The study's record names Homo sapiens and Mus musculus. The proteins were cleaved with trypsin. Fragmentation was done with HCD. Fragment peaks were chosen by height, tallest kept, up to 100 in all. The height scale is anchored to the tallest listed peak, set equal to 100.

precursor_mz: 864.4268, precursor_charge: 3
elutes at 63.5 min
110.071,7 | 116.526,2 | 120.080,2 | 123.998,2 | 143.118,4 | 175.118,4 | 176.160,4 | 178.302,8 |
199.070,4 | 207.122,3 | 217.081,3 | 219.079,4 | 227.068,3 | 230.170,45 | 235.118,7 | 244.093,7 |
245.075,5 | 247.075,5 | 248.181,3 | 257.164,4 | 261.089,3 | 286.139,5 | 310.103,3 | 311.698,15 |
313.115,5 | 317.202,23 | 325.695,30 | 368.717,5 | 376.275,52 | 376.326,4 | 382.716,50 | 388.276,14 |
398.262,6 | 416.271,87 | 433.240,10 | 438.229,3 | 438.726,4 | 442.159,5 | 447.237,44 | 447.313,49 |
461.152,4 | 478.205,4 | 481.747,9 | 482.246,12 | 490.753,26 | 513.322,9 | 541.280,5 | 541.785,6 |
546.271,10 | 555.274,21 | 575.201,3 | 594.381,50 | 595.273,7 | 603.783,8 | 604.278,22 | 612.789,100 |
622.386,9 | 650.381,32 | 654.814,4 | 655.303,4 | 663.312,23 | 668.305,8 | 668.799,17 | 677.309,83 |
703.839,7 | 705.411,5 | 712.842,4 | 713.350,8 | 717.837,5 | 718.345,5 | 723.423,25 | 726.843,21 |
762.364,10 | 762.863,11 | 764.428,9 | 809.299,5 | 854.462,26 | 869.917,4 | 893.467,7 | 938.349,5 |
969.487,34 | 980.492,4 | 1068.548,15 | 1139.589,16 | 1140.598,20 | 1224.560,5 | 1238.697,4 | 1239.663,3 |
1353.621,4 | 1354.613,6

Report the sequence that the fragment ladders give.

The precursor at m/z 864.4268, charge 3+, has a neutral mass of 2590.259 Da.

y ladder, starting at 19.018 for water plus a proton, read from the C-terminus:
y1 376.275: +357.257 = K(+229.16)
y2 447.313: +71.038 = A
y3 594.381: +147.068 = F
y4 723.423: +129.042 = E
y5 854.462: +131.039 = M
y6 969.487: +115.025 = D
y8 1139.589: +170.102 = a gap (could be A + V, or G + L/I, in either order)
How far from the last y ion to MH+? 1451.68 = a gap, left open

b series, N-terminal end first, starting from the mass of a proton (1.007):
b1 317.202: +316.195 = S with the terminal +229.16
b2 416.271: +99.069 = V
b3 513.322: +97.051 = P
b4 650.381: +137.059 = H
b5 764.428: +114.047 = N
b6 893.467: +129.039 = E
b7 980.492: +87.025 = S
b9 1224.560: +244.068 = a gap (could be D + E, in either order)
b10 1353.621: +129.061 = E

Given the precursor mass, the b ion at 1353.621 and the y ion at 1139.589 break bonds that are 99.06 apart: V

So far the sequence reads [TMT6plex]-SVPHNES{244.068}EV{170.102}DMEFAK[TMT6plex], with masses in place of the unread parts.

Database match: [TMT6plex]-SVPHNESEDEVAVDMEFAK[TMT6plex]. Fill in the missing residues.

244.068: ED, 244.070 by calculation
170.102: AV, 170.106 by calculation
The peptide's calculated mass is 2590.263 Da.

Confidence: near certain
Explained peaks:
| m/z | ion |
|---|---|
| 612.789 | b9++ |
| 416.271 | b2+ |
| 677.309 | b10++ |
| 376.275 | y1+ |
| 382.716 | b5++ |
| 594.381 | y3+ |
| 447.313 | y2+ |
| 230.170 | cleaved tag |
| 447.237 | b6++ |
| 969.487 | y6+ |
| 650.381 | b4+ |
| 325.695 | b4++ |
| 854.462 | y5+ |
| 490.753 | b7++ |
| 723.423 | y4+ |
| 317.202 | b1+ |
| 604.278 | b9-NH3++ |
| 555.274 | b8++ |
| 726.843 | b11++ |
| 1140.598 | y8+ iso1 |
| 668.799 | b10-NH3++ |
| 1139.589 | y8+ |
| 388.276 | a2+ |
| 762.863 | b12++ iso1 |
| 546.271 | b8-H2O++ |
| 762.364 | b12++ |
| 513.322 | b3+ |
| 622.386 | a4+ |
| 764.428 | b5+ |
| 481.747 | b7-H2O++ |
| 603.783 | b9-H2O++ |
| 668.305 | b10-H2O++ |
| 235.118 | int(PH) |
| 244.093 | int(NE) |
| 893.467 | b6+ |
| 110.071 | immonium H |
| 398.262 | b2-H2O+ |
| 247.075 | int(DM) |
| 1224.560 | b9+ |
| 286.139 | int(AVD) |
| 705.411 | y4-H2O+ |
| 718.345 | b11-H2O++ iso1 |
| 717.837 | b11-H2O++ |
| 245.075 | int(ED) |
| 219.079 | int(DM-CO) |
| 199.070 | int(ES-H2O) |
| 461.152 | int(ESED) |
| 980.492 | b7+ |
| 438.726 | b6-NH3++ |
| 478.205 | int(PHNE) |
| 1353.621 | b10+ |
| 438.229 | b6-H2O++ |
| 261.089 | int(ME) |
| 217.081 | int(ES) |
| 227.068 | int(ED-H2O) |
| 207.122 | int(PH-CO) |
| 120.080 | immonium F |